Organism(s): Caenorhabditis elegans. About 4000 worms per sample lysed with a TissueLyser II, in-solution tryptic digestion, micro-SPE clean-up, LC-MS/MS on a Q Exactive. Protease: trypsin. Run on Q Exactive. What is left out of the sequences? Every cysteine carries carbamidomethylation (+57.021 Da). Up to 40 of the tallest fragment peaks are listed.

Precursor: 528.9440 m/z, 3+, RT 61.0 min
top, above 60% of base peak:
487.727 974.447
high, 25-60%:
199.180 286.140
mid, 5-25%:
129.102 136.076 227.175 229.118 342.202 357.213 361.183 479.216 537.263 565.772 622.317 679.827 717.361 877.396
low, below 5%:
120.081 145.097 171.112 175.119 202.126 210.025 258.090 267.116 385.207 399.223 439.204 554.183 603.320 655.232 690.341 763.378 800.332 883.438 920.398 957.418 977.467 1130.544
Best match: LIDIGVPCNNKGER (confident, 99%)
PTMs: only the fixed ones | Chemical formula: C66H113N21O22S | Theoretical neutral mass: 1583.8090 Da | Mass error: +0.8 ppm | Bonds covered: 10 of 13 | Protein's organism: Caenorhabditis elegans
Peak labels: y8^2 at 487.727, y8 at 974.447, a2 at 199.180, int. DIG at 286.140, int. ID at 229.118, b3 at 342.202, b2 at 227.175, y10^2 at 565.772, y12^2 at 679.827, y7 at 877.396, y8-NH3^2 at 479.216, y11^2 at 622.317, y6 at 717.361, y9^2 at 537.263, y3 at 361.183, y10 at 1130.544, y8-NH3 at 957.418, y1 at 175.119, int. DIGV at 385.207, y7^2 at 439.204, int. PC at 258.090, int. IDIG at 399.223, y5 at 603.320, int. IG at 171.112